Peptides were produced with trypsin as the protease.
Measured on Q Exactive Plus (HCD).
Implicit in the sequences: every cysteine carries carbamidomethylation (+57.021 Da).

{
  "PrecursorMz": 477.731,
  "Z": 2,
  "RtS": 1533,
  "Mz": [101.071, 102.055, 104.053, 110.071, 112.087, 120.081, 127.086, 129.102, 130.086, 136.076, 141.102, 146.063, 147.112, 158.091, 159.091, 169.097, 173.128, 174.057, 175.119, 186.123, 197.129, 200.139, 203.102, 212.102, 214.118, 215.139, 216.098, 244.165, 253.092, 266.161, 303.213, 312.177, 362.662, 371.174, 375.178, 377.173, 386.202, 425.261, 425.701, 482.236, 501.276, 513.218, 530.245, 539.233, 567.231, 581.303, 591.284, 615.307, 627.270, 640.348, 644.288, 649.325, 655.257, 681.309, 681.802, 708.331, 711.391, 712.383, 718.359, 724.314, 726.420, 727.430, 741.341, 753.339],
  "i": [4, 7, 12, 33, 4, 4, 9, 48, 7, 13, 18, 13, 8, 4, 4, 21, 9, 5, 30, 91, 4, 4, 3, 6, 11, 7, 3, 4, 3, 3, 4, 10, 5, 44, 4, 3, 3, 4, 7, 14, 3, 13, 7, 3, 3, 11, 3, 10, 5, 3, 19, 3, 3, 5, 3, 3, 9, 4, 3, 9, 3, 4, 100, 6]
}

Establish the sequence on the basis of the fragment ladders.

For the precursor at m/z 477.731 in charge state 2+, the neutral mass is 953.447 Da.

y ladder as read from the C-terminus, with water plus a proton (19.018) as the base:
y1 175.119: +156.101 = R
y2 312.177: +137.058 = H
y(n) 530.245: +218.068 = a gap, perhaps A + M(+15.99), or M + S
y(n) 644.288: +114.043 = N
y(n) 741.341: +97.053 = P
Between the last y ion and the whole peptide (MH+): 213.11 = a gap, perhaps G + R, or N + V

Partial sequence: [213.11]PN[218.068]HR.

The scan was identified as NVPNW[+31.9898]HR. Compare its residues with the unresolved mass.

213.11 = NV (calculated 213.111)
218.068 = W[+31.9898] (calculated 218.069)
Calculated mass 953.447 Da; observed 953.447 Da.

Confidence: highly likely
Labelled peaks:
| m/z | ion |
|---|---|
| 741.341 | y5 |
| 186.123 | a2 |
| 371.174 | y5(2+) |
| 110.071 | immonium H |
| 175.119 | y1 |
| 644.288 | y4 |
| 513.218 | y3-NH3 |
| 214.118 | b2 |
| 312.177 | y2 |
| 724.314 | y5-NH3 |
| 530.245 | y3 |
| 212.102 | int PN |
| 362.662 | y5-NH3(2+) |
| 197.129 | int VP |
| 158.091 | y1-NH3 |
| 159.091 | immonium W |
| 112.087 | immonium R-NH3 |
| 567.231 | int PNW[+31.9898]H |